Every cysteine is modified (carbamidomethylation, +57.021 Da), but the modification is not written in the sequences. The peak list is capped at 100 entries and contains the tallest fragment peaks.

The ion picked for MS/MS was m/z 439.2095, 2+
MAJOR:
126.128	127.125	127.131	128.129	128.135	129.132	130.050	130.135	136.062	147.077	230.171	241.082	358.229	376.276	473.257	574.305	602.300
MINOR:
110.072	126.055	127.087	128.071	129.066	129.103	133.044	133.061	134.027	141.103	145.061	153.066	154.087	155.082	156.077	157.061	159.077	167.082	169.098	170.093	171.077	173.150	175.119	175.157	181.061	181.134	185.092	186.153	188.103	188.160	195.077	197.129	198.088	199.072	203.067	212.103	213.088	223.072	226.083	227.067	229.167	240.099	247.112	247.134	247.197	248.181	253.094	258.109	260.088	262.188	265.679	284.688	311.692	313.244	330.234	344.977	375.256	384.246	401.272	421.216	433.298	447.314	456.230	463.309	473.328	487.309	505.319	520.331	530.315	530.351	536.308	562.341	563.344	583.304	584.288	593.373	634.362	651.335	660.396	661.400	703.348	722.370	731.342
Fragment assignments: -
Assignment: not identified
Measured neutral mass: 876.404 Da

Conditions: Species sampled: Mus musculus. The study examines signaling changes underlying beta-cell dysfunction in obese diabetic db/db mice and their recovery toward a normal phenotype when moved from a hyperglycemic to a euglycemic environment. Pancreatic islets from db/db and wild-type mice were profiled by TMT-based quantitative phosphoproteomics and sialylated N-glycopeptide proteomics. The sample: strain: C57BL/6J; material: pancreatic islets.